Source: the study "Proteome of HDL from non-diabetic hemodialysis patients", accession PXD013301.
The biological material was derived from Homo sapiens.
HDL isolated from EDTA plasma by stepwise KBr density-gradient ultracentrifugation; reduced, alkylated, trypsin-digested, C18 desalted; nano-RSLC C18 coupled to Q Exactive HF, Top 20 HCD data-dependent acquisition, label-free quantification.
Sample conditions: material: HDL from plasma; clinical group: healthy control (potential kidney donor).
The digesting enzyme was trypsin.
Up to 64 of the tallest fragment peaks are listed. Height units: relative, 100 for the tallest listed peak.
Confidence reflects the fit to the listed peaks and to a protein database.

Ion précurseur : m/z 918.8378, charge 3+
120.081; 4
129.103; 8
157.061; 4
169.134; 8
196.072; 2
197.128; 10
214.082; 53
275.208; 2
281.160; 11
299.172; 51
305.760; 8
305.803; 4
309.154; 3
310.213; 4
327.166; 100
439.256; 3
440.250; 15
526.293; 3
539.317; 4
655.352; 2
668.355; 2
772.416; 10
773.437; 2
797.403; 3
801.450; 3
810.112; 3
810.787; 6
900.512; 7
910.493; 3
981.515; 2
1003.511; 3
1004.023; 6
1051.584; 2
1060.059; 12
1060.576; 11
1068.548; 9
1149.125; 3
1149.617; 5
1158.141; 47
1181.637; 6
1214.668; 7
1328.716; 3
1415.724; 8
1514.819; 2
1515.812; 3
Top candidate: [Formyl]-QGLLPVLESFKVSFLSALEEYTKK
Assignment confidence: 0.90
Monoisotopic mass: 2753.4891 Da
Matched intensity: 84%
Protein match: Apolipoprotein A-I (APOA1, P02647)
Location: 240-263
Taxon: Homo sapiens
Neutral mass: 2753.492 Da
Assigned peaks:
120.081; 4 (Imm-F)
129.103; 8 (y1-H2O)
157.061; 4 (b1)
169.134; 8 (int(PV-CO))
196.072; 2 (b2-H2O)
197.128; 10 (int(PV))
214.082; 53 (b2)
275.208; 2 (y2)
281.160; 11 (?)
299.172; 51 (a3)
305.760; 8 (?)
305.803; 4 (?)
309.154; 3 (b3-H2O)
310.213; 4 (int(LPV))
327.166; 100 (b3)
439.256; 3 (int(PVLE))
440.250; 15 (b4)
526.293; 3 (?)
539.317; 4 (y4)
655.352; 2 (?)
668.355; 2 (y5)
772.416; 10 (?)
773.437; 2 (?)
797.403; 3 (y6)
801.450; 3 (?)
810.112; 3 (y21+++)
810.787; 6 (?)
900.512; 7 (?)
910.493; 3 (y7)
981.515; 2 (y8)
1003.511; 3 (y17++)
1004.023; 6 (?)
1051.584; 2 (?)
1060.059; 12 (y18++)
1060.576; 11 (?)
1068.548; 9 (y9)
1149.125; 3 (y20-H2O++)
1149.617; 5 (y20-NH3++)
1158.141; 47 (y20++)
1181.637; 6 (y10)
1214.668; 7 (y21++)
1328.716; 3 (y11)
1415.724; 8 (y12)
1514.819; 2 (y13)
1515.812; 3 (y13 M+1)